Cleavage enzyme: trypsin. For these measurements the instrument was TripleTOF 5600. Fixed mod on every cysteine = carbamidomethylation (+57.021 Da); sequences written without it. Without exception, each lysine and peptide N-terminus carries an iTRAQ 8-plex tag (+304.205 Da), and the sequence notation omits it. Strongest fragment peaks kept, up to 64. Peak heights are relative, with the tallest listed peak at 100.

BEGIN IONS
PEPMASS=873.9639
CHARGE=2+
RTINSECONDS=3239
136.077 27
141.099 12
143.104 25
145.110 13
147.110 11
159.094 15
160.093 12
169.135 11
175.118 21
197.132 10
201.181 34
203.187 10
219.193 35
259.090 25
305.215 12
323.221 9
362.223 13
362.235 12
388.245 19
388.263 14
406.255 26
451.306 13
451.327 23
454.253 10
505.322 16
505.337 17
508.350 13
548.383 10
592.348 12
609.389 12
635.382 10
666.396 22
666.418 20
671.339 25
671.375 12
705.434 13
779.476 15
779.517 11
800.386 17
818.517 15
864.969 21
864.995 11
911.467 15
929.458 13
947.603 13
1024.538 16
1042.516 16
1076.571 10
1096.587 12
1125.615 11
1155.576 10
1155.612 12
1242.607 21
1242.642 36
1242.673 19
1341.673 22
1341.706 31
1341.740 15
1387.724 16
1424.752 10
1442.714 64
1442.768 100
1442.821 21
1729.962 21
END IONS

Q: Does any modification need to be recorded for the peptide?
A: No, none.

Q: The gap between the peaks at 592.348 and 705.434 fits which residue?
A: It works out to 113.086, which fits leucine or isoleucine (L/I) (residue mass 113.084).

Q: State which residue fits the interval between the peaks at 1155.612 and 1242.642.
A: Spacing 87.030 -> serine (S), residue mass 87.032.

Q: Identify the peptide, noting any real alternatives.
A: TVSLLEEYFSVR
Conf.: 99%

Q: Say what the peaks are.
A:
y10 1242.642
y11 1341.706
imm. Y 136.077
b1 406.255
y5 671.339
parent-H2O++ 864.969
y1 175.118
y6 800.386
y8 1042.516
b2 505.322
y8-H2O 1024.538
b5 818.517
b6 947.603
y7 929.458
b4 705.434
whole tag 305.215
b3 592.348
y9 1155.612
b7 1076.571

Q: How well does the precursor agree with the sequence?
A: Computed m/z 873.9826, giving -21.4 ppm error.

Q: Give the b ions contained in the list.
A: b1, b2, b3, b4, b5, b6 and b7.